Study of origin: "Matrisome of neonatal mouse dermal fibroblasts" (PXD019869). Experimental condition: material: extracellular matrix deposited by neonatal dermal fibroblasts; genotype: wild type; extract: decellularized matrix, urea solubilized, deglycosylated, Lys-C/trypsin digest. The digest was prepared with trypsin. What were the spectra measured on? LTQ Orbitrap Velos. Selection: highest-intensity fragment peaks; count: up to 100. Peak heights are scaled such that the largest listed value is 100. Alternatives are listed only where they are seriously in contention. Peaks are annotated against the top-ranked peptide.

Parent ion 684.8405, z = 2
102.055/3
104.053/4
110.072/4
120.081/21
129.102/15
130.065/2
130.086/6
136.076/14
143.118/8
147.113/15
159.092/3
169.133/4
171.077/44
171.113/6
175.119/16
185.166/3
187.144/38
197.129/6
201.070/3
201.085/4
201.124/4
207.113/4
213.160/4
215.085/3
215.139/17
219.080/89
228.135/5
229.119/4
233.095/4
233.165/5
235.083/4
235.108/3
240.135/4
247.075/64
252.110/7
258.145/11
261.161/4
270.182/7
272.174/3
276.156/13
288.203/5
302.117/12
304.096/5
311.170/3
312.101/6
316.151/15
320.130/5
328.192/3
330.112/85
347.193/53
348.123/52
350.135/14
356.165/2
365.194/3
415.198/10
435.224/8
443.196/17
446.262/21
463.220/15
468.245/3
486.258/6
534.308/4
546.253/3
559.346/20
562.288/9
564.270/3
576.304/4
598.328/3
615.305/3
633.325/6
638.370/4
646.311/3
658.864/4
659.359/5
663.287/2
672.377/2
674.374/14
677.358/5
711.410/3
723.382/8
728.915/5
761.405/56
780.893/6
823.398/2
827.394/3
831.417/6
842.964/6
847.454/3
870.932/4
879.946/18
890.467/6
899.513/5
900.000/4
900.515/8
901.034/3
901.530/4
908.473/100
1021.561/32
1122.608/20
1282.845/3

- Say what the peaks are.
  147.113 → y1 +K
276.156 → y2 +E
347.193 → y3 +A
446.262 → y4 +V
559.346 → y5 +L
674.374 → y6 +D
761.405 → y7 +S
908.473 → y8 +F
1021.561 → y9 +L
1122.608 → y10 +T
247.075 → b2 +N[+0.9840]M
348.123 → b3 +T
129.102 → y1-H2O
130.086 → y1-NH3
258.145 → y2-H2O
890.467 → y8-H2O
330.112 → b3-H2O
443.196 → b4-H2O
219.080 → a2
320.130 → a3
143.118 → VA-CO internal
171.113 → VA internal
185.166 → LV-CO internal
187.144 → TL-CO internal
197.129 → TL-H2O internal
201.085 → AE internal
201.124 → DL-CO internal
207.113 → FS-CO internal
213.160 → LV internal
215.085 → MT-H2O internal
215.139 → TL internal
229.119 → DL internal
233.095 → MT internal
233.165 → LF-CO internal
235.108 → FS internal
261.161 → LF internal
316.151 → SDL internal
350.135 → FSD internal
463.220 → LFSD internal
102.055 → immonium E
104.053 → immonium M
120.081 → immonium F

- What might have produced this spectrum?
  - N[+0.9840]MTLFSDLVAEK	99%

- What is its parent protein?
  Collagen alpha-2(VI) chain (Col6a2, Q02788), residues 800 to 811.

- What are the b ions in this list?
  b2 and b3.

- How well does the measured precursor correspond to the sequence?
  Calculated m/z: 684.8394; error: +1.6 ppm.